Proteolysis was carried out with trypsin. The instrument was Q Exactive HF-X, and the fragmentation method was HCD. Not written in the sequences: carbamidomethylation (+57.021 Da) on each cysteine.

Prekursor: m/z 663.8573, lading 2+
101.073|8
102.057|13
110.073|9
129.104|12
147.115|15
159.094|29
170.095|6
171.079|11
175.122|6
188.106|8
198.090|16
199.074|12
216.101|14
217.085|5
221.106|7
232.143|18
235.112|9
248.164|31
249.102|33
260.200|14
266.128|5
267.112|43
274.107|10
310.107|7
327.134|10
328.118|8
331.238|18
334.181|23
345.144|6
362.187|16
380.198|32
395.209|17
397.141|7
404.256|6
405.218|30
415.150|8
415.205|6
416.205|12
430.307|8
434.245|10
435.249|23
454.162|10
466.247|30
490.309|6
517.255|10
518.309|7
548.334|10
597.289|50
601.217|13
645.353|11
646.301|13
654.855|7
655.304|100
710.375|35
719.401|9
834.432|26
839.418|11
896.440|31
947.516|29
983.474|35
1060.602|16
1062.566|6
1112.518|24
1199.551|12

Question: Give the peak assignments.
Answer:
a1	102.057
Imm-H	110.073
y1-H2O	129.104
y1	147.115
b2-H2O	249.102
y2	260.200
b2	267.112
internal EGS	274.107
b3-H2O	362.187
b3	380.198
y4	404.256
precursor-H2O^2	654.855
y7	719.401
y8	834.432
y9	947.516
y10	1060.602

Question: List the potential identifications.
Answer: EHIIN(deam)SVEGSLK (0.98)

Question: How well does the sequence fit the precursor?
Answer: The calculated m/z equals 663.8486; accordingly, the error equals +13.1 ppm.

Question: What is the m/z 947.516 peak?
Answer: m/z 947.516 is due to y9, that is, the last 9 residues (INSVEGSLK), charge 1+.

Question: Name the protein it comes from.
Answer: Aldo/keto reductase (RAK27_00515, A0AAW9JP74, Carnobacterium maltaromaticum), residues 93 to 104.